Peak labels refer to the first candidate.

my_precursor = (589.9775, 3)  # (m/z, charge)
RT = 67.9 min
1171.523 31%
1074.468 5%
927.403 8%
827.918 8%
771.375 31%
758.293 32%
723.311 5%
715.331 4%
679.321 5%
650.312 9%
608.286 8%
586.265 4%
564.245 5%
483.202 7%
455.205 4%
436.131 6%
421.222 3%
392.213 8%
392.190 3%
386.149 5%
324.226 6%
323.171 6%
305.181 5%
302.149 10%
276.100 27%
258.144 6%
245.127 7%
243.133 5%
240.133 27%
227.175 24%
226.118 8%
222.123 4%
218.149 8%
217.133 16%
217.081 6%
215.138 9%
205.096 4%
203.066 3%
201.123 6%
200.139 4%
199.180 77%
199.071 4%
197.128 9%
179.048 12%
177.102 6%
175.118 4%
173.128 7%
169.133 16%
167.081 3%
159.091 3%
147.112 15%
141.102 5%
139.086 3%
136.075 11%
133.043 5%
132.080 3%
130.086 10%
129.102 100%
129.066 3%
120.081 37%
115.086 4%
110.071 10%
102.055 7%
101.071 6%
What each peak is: 129.102 [y1-H2O], 199.180 [a2], 120.081 [imm F], 1171.523 [y11], 771.375 [y14++], 240.133 [int EK-H2O], 227.175 [b2], 217.133 [int PF-CO], 147.112 [y1], 130.086 [y1-NH3], 302.149 [int PFG], 650.312 [y12++], 215.138 [int IE-CO], 608.286 [y6], 927.403 [y9], 218.149 [y2], 827.918 [y15++], 392.213 [y4], 102.055 [imm E], 245.127 [int PF], 201.123 [y2-NH3], 258.144 [int EK], 177.102 [int FG-CO], 217.081 [int SE], 243.133 [int IE], 723.311 [y7], 305.181 [y3], 564.245 [int PFGFD], 1074.468 [y10], 199.071 [int SE-H2O], 200.139 [y2-H2O], 205.096 [int FG], 586.265 [y11++], 203.066 [int DS]
Suggested sequence: IIIEKPFGFDSESSAK [0.99]
Modifications: none
Theoretical neutral mass: 1766.9091 Da
Protein: Glucose-6-phosphate 1-dehydrogenase (bma-gspd-1, A0A0K0IYU1)
Organism: Brugia malayi

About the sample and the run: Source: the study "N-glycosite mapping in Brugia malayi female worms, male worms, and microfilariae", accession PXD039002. Sample species: Brugia malayi. The study maps N-linked glycosylation sites across the proteome of the filarial parasite Brugia malayi at three host stages: adult female worms, adult male worms and microfilariae. Tryptic peptides were deglycosylated with PNGase F in 18O water, either without enrichment (total) or after Fbs1-GYR enrichment of N-glycopeptides. Each stage sample was a pooled lysate analysed in technical triplicate. Experimental condition: material: microfilariae; time: microfilariae; treatment: PNGase F deglycosylation in 18O water; extract: total tryptic peptides (no enrichment). Peptides were generated by digestion with trypsin. Instrument used: Q Exactive. Fragmentation used: HCD.